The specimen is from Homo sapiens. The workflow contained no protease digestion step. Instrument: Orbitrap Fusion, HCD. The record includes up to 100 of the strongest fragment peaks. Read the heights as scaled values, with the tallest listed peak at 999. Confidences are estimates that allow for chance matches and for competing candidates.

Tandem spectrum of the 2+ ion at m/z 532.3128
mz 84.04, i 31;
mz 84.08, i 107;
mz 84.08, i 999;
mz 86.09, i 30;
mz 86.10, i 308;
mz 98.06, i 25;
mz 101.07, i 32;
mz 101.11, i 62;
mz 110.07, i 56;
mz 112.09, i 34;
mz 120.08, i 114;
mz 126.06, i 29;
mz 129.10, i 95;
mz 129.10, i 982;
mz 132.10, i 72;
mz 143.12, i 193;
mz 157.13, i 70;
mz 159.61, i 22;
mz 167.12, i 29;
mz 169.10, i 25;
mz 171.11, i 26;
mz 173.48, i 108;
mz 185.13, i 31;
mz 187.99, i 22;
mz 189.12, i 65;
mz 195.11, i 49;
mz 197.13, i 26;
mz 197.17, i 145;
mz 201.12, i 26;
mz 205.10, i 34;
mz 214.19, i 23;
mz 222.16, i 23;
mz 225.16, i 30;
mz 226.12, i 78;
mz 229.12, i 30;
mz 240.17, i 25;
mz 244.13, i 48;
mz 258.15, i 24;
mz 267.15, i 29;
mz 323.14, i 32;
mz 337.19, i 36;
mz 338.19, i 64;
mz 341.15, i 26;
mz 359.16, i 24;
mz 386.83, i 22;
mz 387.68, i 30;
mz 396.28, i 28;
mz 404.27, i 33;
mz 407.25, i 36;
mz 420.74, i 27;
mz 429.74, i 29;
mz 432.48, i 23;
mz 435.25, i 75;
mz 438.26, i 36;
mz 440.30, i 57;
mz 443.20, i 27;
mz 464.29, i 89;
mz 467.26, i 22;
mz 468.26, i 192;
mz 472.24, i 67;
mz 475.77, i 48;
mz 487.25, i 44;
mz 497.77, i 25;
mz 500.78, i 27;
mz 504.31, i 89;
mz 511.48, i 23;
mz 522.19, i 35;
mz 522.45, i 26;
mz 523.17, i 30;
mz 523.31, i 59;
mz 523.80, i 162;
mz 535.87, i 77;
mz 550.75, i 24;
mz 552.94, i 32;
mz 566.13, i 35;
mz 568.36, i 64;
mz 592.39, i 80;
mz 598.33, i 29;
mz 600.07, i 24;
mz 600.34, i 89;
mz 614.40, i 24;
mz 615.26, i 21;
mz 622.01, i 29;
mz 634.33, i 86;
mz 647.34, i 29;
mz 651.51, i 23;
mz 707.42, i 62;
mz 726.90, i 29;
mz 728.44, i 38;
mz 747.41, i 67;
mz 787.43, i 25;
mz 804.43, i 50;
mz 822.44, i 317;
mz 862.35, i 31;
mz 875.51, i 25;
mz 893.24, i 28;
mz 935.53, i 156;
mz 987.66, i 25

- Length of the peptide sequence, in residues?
  Number of residues: 9.

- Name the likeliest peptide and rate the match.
  KIDDKKFGL [0.99]

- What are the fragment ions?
  84.08: imm K-NH3; 86.10: imm L/I; 101.11: a1; 120.08: imm F; 132.10: y1; 171.11: y2-H2O; 189.12: y2; 214.19: a2; 225.16: b2-NH3; 359.16: int DDK; 404.27: int KKF; 429.74: b7-NH3 2+; 438.26: b7 2+; 464.29: y4; 468.26: y8 2+; 472.24: b4; 523.31: p-H2O 2+; 523.80: p-NH3 2+; 592.39: y5; 600.34: b5; 707.42: y6; 728.44: b6; 804.43: y7-H2O; 822.44: y7; 875.51: b7; 935.53: y8

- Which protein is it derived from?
  Sprouty-related, EVH1 domain-containing protein 1 (SPRED1, Q7Z699), residues 93 to 101.

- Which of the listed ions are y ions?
  y1, y2, y4, y5, y6, y7 and y8.

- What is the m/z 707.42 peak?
  That's y6 at m/z 707.42, in other words the last 6 residues (DKKFGL), charge 1+.

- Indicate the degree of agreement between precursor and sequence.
  Referenced to the computed m/z of 532.3109, the error is +3.5 ppm.